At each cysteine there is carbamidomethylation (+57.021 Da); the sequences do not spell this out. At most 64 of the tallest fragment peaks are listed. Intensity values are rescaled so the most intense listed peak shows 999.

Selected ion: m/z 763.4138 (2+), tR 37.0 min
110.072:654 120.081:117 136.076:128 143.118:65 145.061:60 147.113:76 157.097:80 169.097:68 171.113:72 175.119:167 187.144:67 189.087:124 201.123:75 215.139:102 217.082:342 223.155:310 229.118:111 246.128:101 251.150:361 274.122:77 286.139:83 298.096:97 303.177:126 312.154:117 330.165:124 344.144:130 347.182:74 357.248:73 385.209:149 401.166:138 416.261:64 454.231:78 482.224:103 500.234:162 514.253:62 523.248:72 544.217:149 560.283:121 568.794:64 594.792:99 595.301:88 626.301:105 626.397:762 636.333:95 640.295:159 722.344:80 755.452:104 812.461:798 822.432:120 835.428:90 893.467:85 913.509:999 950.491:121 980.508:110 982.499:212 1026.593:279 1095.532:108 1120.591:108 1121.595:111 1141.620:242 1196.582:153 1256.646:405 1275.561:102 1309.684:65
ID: VGIDDLTGEPLIQR (prob. 99%)
Elemental formula: C66H112N18O23 | Precursor error: -1.1 ppm | Bonds covered: 10 of 13 | Protein match: GTP:AMP phosphotransferase AK3, mitochondrial (AK3, Q9UIJ7) | Protein positions: 148-161 | Measured neutral mass: 1524.813 Da | Stretches of unproven order: V1-G2, G8-E9, P10-L11
Assignments: int. GI-CO = 143.118 | b2+ = 157.097 | int. GI = 171.113 | y1+ = 175.119 | int. LT-CO = 187.144 | int. ID-CO = 201.123 | int. LT = 215.139 | int. ID = 229.118 | int. GID = 286.139 | y2+ = 303.177 | int. DLT-H2O = 312.154 | int. DLT = 330.165 | int. IDD = 344.144 | b4+ = 385.209 | int. GIDD = 401.166 | y3+ = 416.261 | b5-H2O+ = 482.224 | b5+ = 500.234 | y5+ = 626.397 | y7+ = 812.461 | y8+ = 913.509 | y9+ = 1026.593 | y10+ = 1141.620 | y11+ = 1256.646

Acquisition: Sample source (organism): Homo sapiens. Experimental condition: run type: fraction series; strain: Hep3B; material: cells; health: hepatocellular carcinoma; method: Q Exactive, data-dependent LC-MS/MS; fraction: fraction 4. Fragmentation mode: HCD.